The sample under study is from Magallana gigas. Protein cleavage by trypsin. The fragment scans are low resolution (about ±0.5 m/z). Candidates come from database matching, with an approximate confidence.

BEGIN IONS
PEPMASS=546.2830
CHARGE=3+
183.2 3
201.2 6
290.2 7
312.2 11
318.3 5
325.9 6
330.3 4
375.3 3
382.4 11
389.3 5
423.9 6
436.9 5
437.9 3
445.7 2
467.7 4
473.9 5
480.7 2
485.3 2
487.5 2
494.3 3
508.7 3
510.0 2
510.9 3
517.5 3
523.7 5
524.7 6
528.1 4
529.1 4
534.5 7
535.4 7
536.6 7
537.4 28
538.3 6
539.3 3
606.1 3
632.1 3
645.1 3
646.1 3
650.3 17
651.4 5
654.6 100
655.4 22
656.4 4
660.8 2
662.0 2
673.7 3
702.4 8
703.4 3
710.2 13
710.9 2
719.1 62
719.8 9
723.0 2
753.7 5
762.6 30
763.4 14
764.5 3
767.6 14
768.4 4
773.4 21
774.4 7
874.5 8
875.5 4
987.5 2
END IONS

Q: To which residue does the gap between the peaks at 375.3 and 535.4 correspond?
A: The residue matching the gap of 160.1 is cysteine (C) with carbamidomethylation, residue mass 160.0.

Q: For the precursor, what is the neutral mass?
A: That works out to 1635.827 Da: (m/z − 1.00728) × 3.

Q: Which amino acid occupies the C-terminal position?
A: R = arginine.

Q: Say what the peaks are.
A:
mz,ion
375.3,y(3) +TVR
535.4,y(4) +C(cam)
650.3,y(5) +D
763.4,y(6) +I
382.4,y(6) 2+
654.6,y(11) 2+
719.1,y(12) 2+ +E
762.6,y(13) 2+ +S
201.2,b(2) +LS
330.3,b(3) +E
874.5,b(8)
987.5,b(9) +I
494.3,b(9) 2+
710.2,y(12)-H2O 2+
183.2,b(2)-H2O
312.2,b(3)-H2O
651.4,y(5) isotope
764.5,y(6) isotope
875.5,b(8) isotope

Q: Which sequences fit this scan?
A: LSEPYKGVIDC(cam)TVR, confident, 99%